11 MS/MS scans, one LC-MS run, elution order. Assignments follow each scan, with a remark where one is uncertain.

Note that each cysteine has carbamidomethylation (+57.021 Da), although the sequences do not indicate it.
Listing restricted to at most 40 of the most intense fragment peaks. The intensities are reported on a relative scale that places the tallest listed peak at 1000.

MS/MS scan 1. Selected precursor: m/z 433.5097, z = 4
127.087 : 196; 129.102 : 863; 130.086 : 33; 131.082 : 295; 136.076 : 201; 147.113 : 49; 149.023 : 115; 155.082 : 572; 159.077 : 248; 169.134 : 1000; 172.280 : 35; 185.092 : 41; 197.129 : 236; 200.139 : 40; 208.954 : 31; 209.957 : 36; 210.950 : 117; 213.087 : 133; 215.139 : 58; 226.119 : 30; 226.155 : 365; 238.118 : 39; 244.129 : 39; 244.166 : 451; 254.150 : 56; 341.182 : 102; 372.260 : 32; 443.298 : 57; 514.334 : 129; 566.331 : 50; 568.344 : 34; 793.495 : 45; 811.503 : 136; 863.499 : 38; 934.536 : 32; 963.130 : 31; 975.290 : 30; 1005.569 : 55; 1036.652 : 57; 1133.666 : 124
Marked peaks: none
Peptide: unknown

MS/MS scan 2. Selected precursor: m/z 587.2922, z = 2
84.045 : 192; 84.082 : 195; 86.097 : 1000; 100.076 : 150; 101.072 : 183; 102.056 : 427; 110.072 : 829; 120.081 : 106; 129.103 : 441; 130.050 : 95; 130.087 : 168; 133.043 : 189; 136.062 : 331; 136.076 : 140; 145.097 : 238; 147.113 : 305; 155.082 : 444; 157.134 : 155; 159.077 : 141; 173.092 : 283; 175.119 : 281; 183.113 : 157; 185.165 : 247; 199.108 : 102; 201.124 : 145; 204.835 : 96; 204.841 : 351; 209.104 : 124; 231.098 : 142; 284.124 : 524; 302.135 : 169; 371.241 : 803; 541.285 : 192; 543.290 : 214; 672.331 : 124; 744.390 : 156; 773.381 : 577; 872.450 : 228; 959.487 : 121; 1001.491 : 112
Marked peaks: {"y1 +R": 175.12, "y3 +PV": 371.24, "y5 +GD": 543.29, "y6 +E": 672.33, "y7 +T": 773.38, "y8 +V": 872.45, "y9 +E": 1001.49, "b2 +AT": 173.09, "b3 +E": 302.14, "b2-H2O": 155.08, "b3-H2O": 284.12, "a2": 145.10, "immonium E-H2O": 84.05, "immonium E": 102.06}
Peptide: ATEVTEGDPVR
Match probability: 0.99

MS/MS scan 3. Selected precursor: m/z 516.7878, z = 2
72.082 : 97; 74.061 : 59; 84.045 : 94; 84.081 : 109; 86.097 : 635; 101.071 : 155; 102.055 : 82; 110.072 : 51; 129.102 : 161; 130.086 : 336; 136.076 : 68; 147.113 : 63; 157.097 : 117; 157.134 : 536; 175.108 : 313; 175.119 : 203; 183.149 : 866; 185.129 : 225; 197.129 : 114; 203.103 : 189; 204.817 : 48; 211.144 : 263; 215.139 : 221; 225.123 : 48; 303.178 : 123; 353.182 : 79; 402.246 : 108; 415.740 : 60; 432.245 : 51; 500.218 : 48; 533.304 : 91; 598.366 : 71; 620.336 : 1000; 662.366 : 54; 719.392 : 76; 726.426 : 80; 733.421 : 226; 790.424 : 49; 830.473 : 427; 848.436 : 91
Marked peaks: {"y1 +R": 175.12, "y5": 533.30, "y6 +S": 620.34, "y7 +I": 733.42, "y8 +P": 830.47, "y8 2+": 415.74, "b2 +TT": 203.10, "a1": 74.06, "a2": 175.11, "int. LA-CO": 157.13, "int. PI-CO": 183.15, "int. LA": 185.13, "int. PI": 211.14, "immonium L/I": 86.10}
Peptide: TTPISSSLAR
Match probability: 0.90

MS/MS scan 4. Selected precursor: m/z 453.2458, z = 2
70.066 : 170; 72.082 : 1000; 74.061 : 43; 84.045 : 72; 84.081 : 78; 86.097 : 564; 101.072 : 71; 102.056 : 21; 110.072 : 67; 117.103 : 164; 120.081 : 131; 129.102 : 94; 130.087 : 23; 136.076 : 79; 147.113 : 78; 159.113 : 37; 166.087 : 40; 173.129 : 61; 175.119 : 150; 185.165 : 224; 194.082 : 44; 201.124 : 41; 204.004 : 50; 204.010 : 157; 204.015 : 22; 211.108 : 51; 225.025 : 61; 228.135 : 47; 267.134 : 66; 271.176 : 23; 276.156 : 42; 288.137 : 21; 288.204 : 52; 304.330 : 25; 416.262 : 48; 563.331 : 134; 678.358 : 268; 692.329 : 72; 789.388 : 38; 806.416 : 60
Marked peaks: {"y1 +R": 175.12, "y2 +I": 288.20, "y3 +Q": 416.26, "y4 +F": 563.33, "y5 +D": 678.36, "y6 +Q": 806.42, "b2 +VQ": 228.14, "y2-NH3": 271.18, "y6-NH3": 789.39, "b2-NH3": 211.11, "immonium V": 72.08, "immonium Q-NH3": 84.05, "immonium L/I": 86.10, "immonium Q": 101.07, "immonium F": 120.08}
Peptide: VQDFQIR
Match probability: 0.95

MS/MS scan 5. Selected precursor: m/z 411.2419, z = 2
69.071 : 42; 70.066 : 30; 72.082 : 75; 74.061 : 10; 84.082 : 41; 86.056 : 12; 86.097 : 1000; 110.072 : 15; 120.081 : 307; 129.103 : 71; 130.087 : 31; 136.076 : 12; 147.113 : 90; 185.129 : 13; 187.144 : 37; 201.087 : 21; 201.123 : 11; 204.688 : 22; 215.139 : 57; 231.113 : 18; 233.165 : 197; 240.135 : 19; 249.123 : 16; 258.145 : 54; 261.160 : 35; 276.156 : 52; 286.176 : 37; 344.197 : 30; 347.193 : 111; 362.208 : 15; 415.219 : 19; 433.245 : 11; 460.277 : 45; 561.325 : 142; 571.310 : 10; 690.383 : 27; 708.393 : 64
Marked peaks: {"y1 +K": 147.11, "y2 +E": 276.16, "y3 +A": 347.19, "y4 +L": 460.28, "y5 +T": 561.33, "y6 +F": 708.39, "b2 +IF": 261.16, "b3 +T": 362.21, "y1-H2O": 129.10, "y1-NH3": 130.09, "y2-H2O": 258.15, "y6-H2O": 690.38, "b3-H2O": 344.20, "a2": 233.17, "int. LA": 185.13, "int. TL-CO": 187.14, "int. AE": 201.09, "int. TL": 215.14, "int. FT-H2O": 231.11, "int. FT": 249.12, "int. TLA": 286.18, "int. TLAE": 415.22, "int. FTLA": 433.25, "immonium T": 74.06, "immonium K-NH3": 84.08, "immonium L/I": 86.10, "immonium F": 120.08}
Peptide: IFTLAEK
Match probability: 0.95

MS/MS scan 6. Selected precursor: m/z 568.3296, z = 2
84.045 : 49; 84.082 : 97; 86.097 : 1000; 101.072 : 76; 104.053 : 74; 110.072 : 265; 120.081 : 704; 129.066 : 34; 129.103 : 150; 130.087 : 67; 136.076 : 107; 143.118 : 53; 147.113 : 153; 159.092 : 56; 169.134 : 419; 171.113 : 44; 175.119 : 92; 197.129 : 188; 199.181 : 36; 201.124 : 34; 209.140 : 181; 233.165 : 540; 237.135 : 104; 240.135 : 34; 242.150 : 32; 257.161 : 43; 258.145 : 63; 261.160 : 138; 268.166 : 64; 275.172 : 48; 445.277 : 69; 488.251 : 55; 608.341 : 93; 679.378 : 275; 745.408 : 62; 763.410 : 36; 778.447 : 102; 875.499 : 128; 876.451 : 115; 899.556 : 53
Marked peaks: {"y1 +K": 147.11, "y2 +Q": 275.17, "y4 +GI": 445.28, "y5 +Y": 608.34, "y6 +A": 679.38, "y7 +V": 778.45, "y8 +P": 875.50, "b2 +FL": 261.16, "y1-H2O": 129.10, "y1-NH3": 130.09, "y2-H2O": 257.16, "y2-NH3": 258.15, "a2": 233.17, "int. VA-CO": 143.12, "int. PV-CO": 169.13, "int. VA": 171.11, "int. PV": 197.13, "int. IQ": 242.15, "int. PVA": 268.17, "int. PVAYG": 488.25, "immonium Q-NH3": 84.05, "immonium K-NH3": 84.08, "immonium L/I": 86.10, "immonium Q": 101.07, "immonium F": 120.08, "immonium Y": 136.08}
Peptide: FLPVAYGIQK
Match probability: 0.99

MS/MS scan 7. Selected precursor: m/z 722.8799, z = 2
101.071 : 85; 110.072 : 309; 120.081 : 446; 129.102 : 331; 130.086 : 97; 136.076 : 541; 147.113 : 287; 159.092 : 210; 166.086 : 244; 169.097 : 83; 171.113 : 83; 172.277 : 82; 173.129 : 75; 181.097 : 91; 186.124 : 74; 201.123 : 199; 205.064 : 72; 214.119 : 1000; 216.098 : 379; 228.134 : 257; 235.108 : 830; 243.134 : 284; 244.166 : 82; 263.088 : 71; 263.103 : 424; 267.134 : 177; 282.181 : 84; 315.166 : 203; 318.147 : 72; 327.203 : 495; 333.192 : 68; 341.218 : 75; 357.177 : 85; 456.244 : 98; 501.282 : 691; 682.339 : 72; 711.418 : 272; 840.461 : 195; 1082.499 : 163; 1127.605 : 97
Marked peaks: {"y1 +K": 147.11, "y2 +W": 333.19, "y4 +PA": 501.28, "y6 +PL": 711.42, "y7 +E": 840.46, "y10 +STV": 1127.61, "b2 +LG": 171.11, "b3 +M(ox)": 318.15, "y1-H2O": 129.10, "y1-NH3": 130.09, "int. LPA": 282.18, "immonium W": 159.09}
Peptide: LGM(ox)STVEPLPAWK
Match probability: 0.98

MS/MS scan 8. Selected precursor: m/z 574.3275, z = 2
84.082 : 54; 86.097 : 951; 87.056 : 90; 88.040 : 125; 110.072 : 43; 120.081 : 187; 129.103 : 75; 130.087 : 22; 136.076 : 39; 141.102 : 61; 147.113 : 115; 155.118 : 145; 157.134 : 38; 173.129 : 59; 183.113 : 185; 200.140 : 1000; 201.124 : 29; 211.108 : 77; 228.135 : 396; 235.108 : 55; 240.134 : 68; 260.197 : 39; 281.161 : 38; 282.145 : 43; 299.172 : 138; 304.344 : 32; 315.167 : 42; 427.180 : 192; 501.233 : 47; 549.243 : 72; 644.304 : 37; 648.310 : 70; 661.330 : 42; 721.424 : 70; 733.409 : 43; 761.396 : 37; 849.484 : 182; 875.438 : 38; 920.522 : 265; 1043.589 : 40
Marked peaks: {"y1 +K": 147.11, "y2 +L": 260.20, "y6": 721.42, "y8 +GA": 849.48, "y9 +A": 920.52, "b2 +NL": 228.14, "b3 +A": 299.17, "b7": 661.33, "y1-H2O": 129.10, "y1-NH3": 130.09, "b2-NH3": 211.11, "b3-H2O": 281.16, "b3-NH3": 282.15, "b7-NH3": 644.30, "a1": 87.06, "a2": 200.14, "int. FS": 235.11, "int. SNL": 315.17, "immonium K-NH3": 84.08, "immonium L/I": 86.10, "immonium F": 120.08}
Peptide: NLAGAFSNLLK
Match probability: 0.95

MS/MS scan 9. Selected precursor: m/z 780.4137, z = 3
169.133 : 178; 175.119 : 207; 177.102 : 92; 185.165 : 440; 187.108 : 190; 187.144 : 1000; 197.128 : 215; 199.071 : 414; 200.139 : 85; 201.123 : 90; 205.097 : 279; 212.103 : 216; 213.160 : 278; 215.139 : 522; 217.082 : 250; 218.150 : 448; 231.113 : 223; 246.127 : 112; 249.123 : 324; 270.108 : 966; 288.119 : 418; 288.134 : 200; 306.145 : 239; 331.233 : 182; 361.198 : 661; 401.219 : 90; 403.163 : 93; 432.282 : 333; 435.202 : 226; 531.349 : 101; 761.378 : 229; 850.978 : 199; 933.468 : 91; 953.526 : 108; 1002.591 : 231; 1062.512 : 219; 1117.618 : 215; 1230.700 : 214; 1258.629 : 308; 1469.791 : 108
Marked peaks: none
Peptide: unassigned

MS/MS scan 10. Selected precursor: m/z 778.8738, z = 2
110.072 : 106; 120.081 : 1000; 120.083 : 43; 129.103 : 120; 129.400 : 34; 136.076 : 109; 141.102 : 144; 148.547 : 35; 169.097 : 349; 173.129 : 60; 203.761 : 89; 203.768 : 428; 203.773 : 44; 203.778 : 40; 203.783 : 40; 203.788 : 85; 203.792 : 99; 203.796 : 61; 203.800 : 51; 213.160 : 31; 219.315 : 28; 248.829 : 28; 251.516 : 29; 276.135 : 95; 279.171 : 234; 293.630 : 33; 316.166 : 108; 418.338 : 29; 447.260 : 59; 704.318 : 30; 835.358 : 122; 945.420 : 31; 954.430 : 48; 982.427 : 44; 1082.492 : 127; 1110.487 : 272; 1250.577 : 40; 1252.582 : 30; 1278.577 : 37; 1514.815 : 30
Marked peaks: none
Peptide: none found

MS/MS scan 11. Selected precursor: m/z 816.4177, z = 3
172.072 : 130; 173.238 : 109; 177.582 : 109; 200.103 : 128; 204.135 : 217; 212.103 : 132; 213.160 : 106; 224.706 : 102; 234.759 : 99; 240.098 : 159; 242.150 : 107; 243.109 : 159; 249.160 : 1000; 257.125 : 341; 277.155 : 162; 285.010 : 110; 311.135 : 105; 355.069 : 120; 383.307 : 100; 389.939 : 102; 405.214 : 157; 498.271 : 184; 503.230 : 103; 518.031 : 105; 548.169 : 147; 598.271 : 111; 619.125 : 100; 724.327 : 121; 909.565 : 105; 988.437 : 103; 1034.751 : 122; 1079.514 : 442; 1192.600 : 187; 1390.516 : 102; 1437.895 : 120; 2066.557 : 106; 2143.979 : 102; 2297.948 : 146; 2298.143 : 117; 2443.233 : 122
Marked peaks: {"y2 +GK": 204.14, "y4 +FF": 498.27, "y9": 1079.51, "y10 +L": 1192.60, "b2 +YL": 277.16, "b3 +Q": 405.21, "y6-H2O": 724.33, "a2": 249.16, "int. AGN": 243.11, "int. QAG": 257.13}
Peptide: YLQQAGNVGPNLLSHLEDFFGK
Match probability: 0.90

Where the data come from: Protease for the digest: trypsin. Note that the instrument was Q Exactive.